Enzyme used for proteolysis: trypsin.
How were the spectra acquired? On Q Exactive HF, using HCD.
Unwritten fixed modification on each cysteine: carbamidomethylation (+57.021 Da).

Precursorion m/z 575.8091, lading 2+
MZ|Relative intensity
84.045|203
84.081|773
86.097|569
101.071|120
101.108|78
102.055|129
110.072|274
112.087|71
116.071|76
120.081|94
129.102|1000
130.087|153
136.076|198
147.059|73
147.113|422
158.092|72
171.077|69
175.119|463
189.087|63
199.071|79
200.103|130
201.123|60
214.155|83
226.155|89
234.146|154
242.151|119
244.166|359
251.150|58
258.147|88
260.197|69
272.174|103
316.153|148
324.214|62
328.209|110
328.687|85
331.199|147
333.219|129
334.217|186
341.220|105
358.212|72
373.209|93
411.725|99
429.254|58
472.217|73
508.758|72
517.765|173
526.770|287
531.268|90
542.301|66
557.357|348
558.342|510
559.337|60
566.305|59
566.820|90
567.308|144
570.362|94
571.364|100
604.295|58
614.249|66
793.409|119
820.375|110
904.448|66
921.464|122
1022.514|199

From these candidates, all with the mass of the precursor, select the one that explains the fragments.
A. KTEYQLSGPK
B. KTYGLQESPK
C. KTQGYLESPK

Candidate C: KTQGYLESPK. Count of matched b and y ions: 4 for A, 5 for B and 7 for C.

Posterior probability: 99%
Annotation: 147.113 (y_1) | 244.166 (y_2) | 331.199 (y_3) | 793.409 (y_7) | 921.464 (y_8) | 1022.514 (y_9) | 358.212 (b_3) | 129.102 (y_1-H2O) | 130.087 (y_1-NH3) | 226.155 (y_2-H2O) | 904.448 (y_8-NH3) | 101.108 (a_1) | 84.045 (E-H2O immonium) | 84.081 (K-NH3 immonium) | 86.097 (L/I immonium) | 101.071 (Q immonium) | 102.055 (E immonium) | 136.076 (Y immonium)